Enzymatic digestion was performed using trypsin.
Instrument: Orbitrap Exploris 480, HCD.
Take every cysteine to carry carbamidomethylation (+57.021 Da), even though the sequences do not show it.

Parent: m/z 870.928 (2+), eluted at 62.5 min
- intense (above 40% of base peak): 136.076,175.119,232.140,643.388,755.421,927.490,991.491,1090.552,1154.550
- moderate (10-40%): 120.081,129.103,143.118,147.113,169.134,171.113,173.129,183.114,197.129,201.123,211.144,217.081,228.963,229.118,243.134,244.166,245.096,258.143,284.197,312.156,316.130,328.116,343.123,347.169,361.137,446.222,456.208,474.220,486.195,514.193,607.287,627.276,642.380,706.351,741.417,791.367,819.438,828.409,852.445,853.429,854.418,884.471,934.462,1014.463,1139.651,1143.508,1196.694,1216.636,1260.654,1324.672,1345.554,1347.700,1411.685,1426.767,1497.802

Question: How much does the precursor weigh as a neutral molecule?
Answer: 1739.841 Da, from (m/z − 1.00728) × 2.

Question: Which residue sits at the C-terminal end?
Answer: That is arginine (R).

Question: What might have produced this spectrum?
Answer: ISESGIYGDLVM(ox)IDGR
Conf.: 99%

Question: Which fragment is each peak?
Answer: 175.12 is y1 | 232.14 is y2 | 347.17 is y3 | 607.29 is y5 | 706.35 is y6 | 819.44 is y7 | 934.46 is y8 | 991.49 is y9 | 1154.55 is y10 | 1411.69 is y13 | 201.12 is b2 | 474.22 is b5 | 927.49 is y9-CH4SO | 1090.55 is y10-CH4SO | 1260.65 is y12-CH4SO | 183.11 is b2-H2O | 312.16 is b3-H2O | 456.21 is b5-H2O | 173.13 is a2 | 446.22 is a5 | 258.14 is int(SGI) | 361.14 is int(SESG) | 136.08 is imm. Y

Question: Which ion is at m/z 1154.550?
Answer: mz=1154.550; ion=y10; description=the last 10 residues (YGDLVMIDGR), charge 1+

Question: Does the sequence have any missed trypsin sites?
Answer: No site was missed.